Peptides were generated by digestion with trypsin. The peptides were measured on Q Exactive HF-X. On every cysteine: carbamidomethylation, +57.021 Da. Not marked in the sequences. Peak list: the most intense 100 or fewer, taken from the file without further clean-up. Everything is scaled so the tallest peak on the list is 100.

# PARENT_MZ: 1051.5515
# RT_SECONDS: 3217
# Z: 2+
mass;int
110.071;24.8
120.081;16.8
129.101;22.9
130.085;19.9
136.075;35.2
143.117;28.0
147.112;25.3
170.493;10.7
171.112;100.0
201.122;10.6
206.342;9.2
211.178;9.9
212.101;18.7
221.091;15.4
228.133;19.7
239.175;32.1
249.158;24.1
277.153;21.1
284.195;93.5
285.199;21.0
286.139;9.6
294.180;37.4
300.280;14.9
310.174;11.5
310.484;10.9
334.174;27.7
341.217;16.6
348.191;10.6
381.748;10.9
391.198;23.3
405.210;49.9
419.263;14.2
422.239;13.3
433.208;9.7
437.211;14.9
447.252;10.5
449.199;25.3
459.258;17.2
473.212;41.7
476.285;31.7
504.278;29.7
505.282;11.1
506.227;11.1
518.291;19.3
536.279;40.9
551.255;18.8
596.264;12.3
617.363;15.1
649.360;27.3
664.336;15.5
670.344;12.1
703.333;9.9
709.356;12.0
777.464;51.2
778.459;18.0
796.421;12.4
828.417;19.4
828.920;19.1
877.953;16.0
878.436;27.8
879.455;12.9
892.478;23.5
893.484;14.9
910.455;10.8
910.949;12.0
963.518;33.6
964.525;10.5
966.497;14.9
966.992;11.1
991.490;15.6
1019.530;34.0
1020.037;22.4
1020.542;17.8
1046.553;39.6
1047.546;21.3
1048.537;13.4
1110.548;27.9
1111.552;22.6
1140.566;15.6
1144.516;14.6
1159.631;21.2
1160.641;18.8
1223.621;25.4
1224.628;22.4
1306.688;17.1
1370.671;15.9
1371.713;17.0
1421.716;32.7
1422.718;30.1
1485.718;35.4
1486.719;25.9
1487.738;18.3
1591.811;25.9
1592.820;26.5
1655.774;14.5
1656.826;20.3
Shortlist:
- VALYGIDFLM[Oxidation]ADKLNQFK: very high
Elemental formula: C98H152N22O27S | Backbone bonds with an ion: 15 of 17 | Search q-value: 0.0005 | Residues whose order the peaks leave open: V1-A2, D7-F8
Assignments: 120.081 = F immonium, 129.101 = y1-H2O, 130.085 = y1-NH3, 136.075 = Y immonium, 143.117 = a2, 147.112 = y1, 171.112 = b2, 221.091 = internal YG, 228.133 = internal LN, 277.153 = y2-NH3, 284.195 = b3, 285.199 = b3 isotope, 286.139 = internal GID, 294.180 = y2, 334.174 = internal LYG, 348.191 = internal ALY, 405.210 = y3-NH3, 419.263 = a4, 422.239 = y3, 433.208 = internal GIDF, 447.252 = b4, 449.199 = internal YGID, 476.285 = a5, 504.278 = b5, 505.282 = b5 isotope, 536.279 = y4, 617.363 = b6, 649.360 = y5, 777.464 = y6, 796.421 = y14-CH4SO++, 828.417 = y14++, 828.920 = y14++ isotope, 879.455 = b8, 892.478 = y7, 893.484 = y7 isotope, 963.518 = y8, 964.525 = y8 isotope, 966.497 = y16++, 966.992 = y16++ isotope, 1046.553 = y9-CH4SO, 1110.548 = y9, 1111.552 = y9 isotope, 1223.621 = y10, 1224.628 = y10 isotope, 1485.718 = y12, 1486.719 = y12 isotope